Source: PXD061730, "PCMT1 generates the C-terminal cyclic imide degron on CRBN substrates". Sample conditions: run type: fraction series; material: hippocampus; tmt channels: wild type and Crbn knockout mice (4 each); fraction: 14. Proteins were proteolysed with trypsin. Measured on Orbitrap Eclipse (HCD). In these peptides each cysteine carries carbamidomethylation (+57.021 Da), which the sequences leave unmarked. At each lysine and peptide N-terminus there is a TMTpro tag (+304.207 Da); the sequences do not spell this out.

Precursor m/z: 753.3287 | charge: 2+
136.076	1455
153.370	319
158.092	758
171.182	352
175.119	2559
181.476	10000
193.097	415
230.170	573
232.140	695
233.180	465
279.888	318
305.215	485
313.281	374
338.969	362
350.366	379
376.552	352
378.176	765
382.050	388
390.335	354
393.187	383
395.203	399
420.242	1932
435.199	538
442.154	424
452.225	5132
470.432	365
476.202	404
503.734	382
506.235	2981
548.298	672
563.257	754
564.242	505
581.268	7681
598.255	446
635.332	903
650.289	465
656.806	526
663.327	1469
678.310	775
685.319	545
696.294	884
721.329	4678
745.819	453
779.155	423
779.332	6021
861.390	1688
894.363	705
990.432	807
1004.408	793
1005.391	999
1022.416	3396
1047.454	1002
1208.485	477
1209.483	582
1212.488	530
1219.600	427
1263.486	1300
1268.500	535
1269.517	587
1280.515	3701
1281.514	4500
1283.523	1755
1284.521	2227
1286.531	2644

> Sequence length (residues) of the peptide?
10 residues.

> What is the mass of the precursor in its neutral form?
By the relation M = (m/z − 1.00728) × 2, M is 1504.643 Da.

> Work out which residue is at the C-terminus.
R, arginine.

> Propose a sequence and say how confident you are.
DQDM(+15.99)DEGYGR (prob. 0.99)

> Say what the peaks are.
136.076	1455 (Y immonium)
153.370	319 (n/a)
158.092	758 (y_1-NH3+)
171.182	352 (n/a)
175.119	2559 (y_1+)
181.476	10000 (n/a)
193.097	415 (n/a)
230.170	573 (n/a)
232.140	695 (y_2+)
233.180	465 (n/a)
279.888	318 (n/a)
305.215	485 (intact tag)
313.281	374 (n/a)
338.969	362 (n/a)
350.366	379 (n/a)
376.552	352 (n/a)
378.176	765 (y_3-NH3+)
382.050	388 (n/a)
390.335	354 (n/a)
393.187	383 (n/a)
395.203	399 (y_3+)
420.242	1932 (b_1+)
435.199	538 (y_4-NH3+)
442.154	424 (n/a)
452.225	5132 (y_4+)
470.432	365 (n/a)
476.202	404 (n/a)
503.734	382 (n/a)
506.235	2981 (n/a)
548.298	672 (b_2+)
563.257	754 (y_5-H2O+)
564.242	505 (y_5-NH3+)
581.268	7681 (y_5+)
598.255	446 (n/a)
635.332	903 (a_3+)
650.289	465 (n/a)
656.806	526 (n/a)
663.327	1469 (b_3+)
678.310	775 (n/a)
685.319	545 (n/a)
696.294	884 (y_6+)
721.329	4678 (parent-CH4SO++)
745.819	453 (n/a)
779.155	423 (n/a)
779.332	6021 (y_7-CH4SO+)
861.390	1688 (b_5-CH4SO+)
894.363	705 (y_8-CH4SO+)
990.432	807 (b_6-CH4SO+)
1004.408	793 (n/a)
1005.391	999 (n/a)
1022.416	3396 (y_9-CH4SO+)
1047.454	1002 (b_7-CH4SO+)
1208.485	477 (n/a)
1209.483	582 (n/a)
1212.488	530 (n/a)
1219.600	427 (n/a)
1263.486	1300 (n/a)
1268.500	535 (n/a)
1269.517	587 (n/a)
1280.515	3701 (n/a)
1281.514	4500 (n/a)
1283.523	1755 (n/a)
1284.521	2227 (n/a)
1286.531	2644 (n/a)